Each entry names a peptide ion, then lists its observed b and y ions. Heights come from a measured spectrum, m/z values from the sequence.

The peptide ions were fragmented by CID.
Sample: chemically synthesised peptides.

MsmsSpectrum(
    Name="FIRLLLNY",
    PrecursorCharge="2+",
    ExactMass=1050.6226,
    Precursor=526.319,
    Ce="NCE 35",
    mz_values=[182.081, 261.160, 296.124, 378.760, 409.208, 417.261, 435.782, 452.784, 530.345, 635.376, 643.429, 756.513, 791.477, 870.556],
    intensity_values=[290, 110, 500, 90, 430, 410, 680, 30, 10, 90, 750, 1000, 250, 690],
    ann=["y1", "b2", "y2", "b6++", "y3", "b3", "b7++", "y7++", "b4", "y5", "b5", "b6", "y6", "b7"]
)

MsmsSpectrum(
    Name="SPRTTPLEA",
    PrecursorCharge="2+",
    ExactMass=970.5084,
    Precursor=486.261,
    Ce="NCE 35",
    mz_values=[219.098, 377.216, 429.234, 442.241, 442.745, 543.289, 753.425],
    intensity_values=[30, 40, 60, 1000, 20, 70, 130],
    ann=["y2", "b7++", "y4", "b4", "y8++", "b5", "b7"]
)

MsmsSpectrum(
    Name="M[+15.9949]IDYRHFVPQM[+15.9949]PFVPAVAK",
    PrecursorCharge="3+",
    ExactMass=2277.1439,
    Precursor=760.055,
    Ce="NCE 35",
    mz_values=[376.154, 416.692, 485.308, 488.270, 490.226, 539.761, 552.299, 584.377, 588.287, 600.826, 650.360, 652.316, 695.318, 723.894, 725.834, 731.445, 792.424, 828.498, 832.377, 847.895, 870.474, 897.429, 945.955, 952.006, 975.533, 979.445, 981.474, 1009.519, 1031.008, 1066.526, 1078.514, 1103.592, 1200.645, 1303.625],
    intensity_values=[20, 10, 60, 30, 60, 120, 10, 20, 30, 1000, 50, 100, 30, 50, 150, 70, 20, 260, 40, 30, 20, 70, 20, 30, 90, 40, 30, 60, 20, 50, 580, 20, 90, 10],
    ann=["b3", "b6++", "y5", "y9++", "b7++", "b8++", "y10++", "y6", "b9++", "y11++", "y12++", "b10++", "b5", "y13++", "b11++", "y7", "y14++", "y8", "b6", "b13++", "y15++", "b14++", "b15++", "y16++", "y9", "b7", "b16++", "y17++", "b17++", "b18++", "b8", "y10", "y11", "b10"]
)